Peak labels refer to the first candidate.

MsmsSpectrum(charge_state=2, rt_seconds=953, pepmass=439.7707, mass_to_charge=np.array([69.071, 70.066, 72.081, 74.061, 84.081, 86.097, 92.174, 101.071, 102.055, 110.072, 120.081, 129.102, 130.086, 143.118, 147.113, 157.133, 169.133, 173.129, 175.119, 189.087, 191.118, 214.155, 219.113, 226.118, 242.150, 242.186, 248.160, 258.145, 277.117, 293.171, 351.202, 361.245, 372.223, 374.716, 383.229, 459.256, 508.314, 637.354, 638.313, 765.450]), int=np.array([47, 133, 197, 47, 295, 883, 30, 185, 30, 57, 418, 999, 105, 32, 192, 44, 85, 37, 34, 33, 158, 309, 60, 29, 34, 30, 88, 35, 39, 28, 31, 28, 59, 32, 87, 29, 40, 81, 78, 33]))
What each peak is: 147.113 = y1 +K; 248.160 = y2 +T; 361.245 = y3 +L; 508.314 = y4 +F; 637.354 = y5 +E; 765.450 = y6 +K; 383.229 = y6^2; 242.186 = b2 +IK; 129.102 = y1-18; 130.086 = y1-17; 374.716 = y6-17^2; 74.061 = imm T; 84.081 = imm K-17; 86.097 = imm L/I; 102.055 = imm E; 120.081 = imm F
Hits:
1. IKEFLTK [very high]
Modified residues: none; Calculated mass: 877.5273 Da; Precursor mass error: -0.5 ppm; Matched intensity: 65%; Backbone bonds with an ion: 6 of 6; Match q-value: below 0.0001; Species: Aliivibrio salmonicida; Precursor neutral mass: 877.527 Da

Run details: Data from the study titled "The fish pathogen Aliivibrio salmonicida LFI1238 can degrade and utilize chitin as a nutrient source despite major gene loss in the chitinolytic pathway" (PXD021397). Derived from Aliivibrio salmonicida LFI1238. The sample: strain: LFI1238; medium: minimal medium with 1% beta-chitin as sole carbon source; time: mid-exponential phase. Digestion of the proteins employed trypsin. The instrument in this experiment was Q Exactive; ions were fragmented by HCD.